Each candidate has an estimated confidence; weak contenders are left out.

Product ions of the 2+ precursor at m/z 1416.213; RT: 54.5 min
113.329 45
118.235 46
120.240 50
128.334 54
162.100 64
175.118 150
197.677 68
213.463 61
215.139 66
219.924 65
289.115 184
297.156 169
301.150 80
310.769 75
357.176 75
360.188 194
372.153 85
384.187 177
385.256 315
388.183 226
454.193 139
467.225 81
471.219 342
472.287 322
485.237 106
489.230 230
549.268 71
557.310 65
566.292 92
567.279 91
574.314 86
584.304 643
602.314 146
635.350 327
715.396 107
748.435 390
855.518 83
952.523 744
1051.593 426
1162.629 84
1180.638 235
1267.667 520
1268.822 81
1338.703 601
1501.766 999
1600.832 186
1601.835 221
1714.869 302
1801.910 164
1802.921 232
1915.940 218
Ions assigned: 175.118 (y(1)+) | 385.256 (y(3)+) | 472.287 (y(4)+) | 635.350 (y(5)+) | 748.435 (y(6)+) | 952.523 (y(8)+) | 1051.593 (y(9)+) | 1180.638 (y(10)+) | 1267.667 (y(11)+) | 1338.703 (y(12)+) | 1501.766 (y(13)+) | 1600.832 (y(14)+) | 1714.869 (y(15)+) | 1801.910 (y(16)+) | 1915.940 (y(17)+) | 289.115 (b(3)+) | 388.183 (b(4)+) | 489.230 (b(5)+) | 602.314 (b(6)+) | 715.396 (b(7)+) | 1162.629 (y(10)-H2O+) | 471.219 (b(5)-H2O+) | 584.304 (b(6)-H2O+) | 360.188 (a(4)+) | 215.139 (internal TI) | 301.150 (internal SNV) | 1601.835 (y(14)+ 13C) | 1802.921 (y(16)+ 13C)
Candidates, best first:
- SSNVTILNSNSNVYASEVGFLYSPLR [0.99]
Molecular formula: C125H195N33O42
Monoisotopic mass: 2830.4137 Da
Matched intensity: 82%
Bonds covered: 20 of 25
Observed mass: 2830.411 Da
Order not fixed by the main ion series: S1-N3, N8-S9, G19-F20, P24-L25

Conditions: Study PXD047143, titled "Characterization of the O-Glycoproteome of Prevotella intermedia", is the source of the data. The sample originates from Prevotella intermedia ATCC 25611 = DSM 20706. The sample was digested using trypsin. Source instrument: Orbitrap Fusion Lumos.